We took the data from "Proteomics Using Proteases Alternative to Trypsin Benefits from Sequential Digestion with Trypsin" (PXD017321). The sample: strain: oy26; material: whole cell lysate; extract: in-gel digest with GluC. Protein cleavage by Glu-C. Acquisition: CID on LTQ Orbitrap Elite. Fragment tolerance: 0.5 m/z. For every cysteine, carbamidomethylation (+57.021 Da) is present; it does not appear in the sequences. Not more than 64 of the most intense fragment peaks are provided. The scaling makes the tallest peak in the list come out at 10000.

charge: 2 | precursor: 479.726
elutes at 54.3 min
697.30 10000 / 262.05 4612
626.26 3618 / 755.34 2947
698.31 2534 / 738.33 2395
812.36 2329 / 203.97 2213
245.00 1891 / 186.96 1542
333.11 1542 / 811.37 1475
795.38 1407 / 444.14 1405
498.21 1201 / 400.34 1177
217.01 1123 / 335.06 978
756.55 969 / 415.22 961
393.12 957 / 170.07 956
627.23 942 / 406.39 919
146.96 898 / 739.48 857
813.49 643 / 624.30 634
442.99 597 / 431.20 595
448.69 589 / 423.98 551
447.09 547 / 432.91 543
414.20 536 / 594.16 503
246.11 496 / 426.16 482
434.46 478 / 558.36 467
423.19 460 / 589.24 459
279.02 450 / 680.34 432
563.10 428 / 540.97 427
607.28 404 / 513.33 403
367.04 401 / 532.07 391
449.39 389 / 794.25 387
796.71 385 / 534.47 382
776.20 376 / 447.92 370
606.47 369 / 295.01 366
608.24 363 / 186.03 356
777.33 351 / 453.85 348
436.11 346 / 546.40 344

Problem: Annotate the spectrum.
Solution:
697.30  y6
262.05  b2
626.26  y5
755.34  b6
698.31  y6+i
738.33  b6-NH3
812.36  b7
203.97  y2
245.00  b2-NH3
186.96  y2-NH3
333.11  b3
811.37  y7
795.38  b7-NH3
444.14  b4-NH3
498.21  y4
335.06  y3
627.23  y5+i
406.39  y7^2
146.96  y1
739.48  b6-NH3+i
813.49  b7+i
624.30  b5
680.34  y6-NH3
607.28  b5-NH3
186.03  y2-H2O

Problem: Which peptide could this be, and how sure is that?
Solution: FNAKYMGQ - 0.99

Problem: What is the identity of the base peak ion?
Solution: The peak at m/z 697.30 is the ion y6, which here means the last 6 residues (AKYMGQ), charge 1+.

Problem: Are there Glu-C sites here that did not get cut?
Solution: None were missed.

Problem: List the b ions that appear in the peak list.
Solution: b2, b3, b5, b6 and b7.

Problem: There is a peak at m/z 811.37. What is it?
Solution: m/z 811.37 corresponds to y7, i.e. the last 7 residues (NAKYMGQ), charge 1+.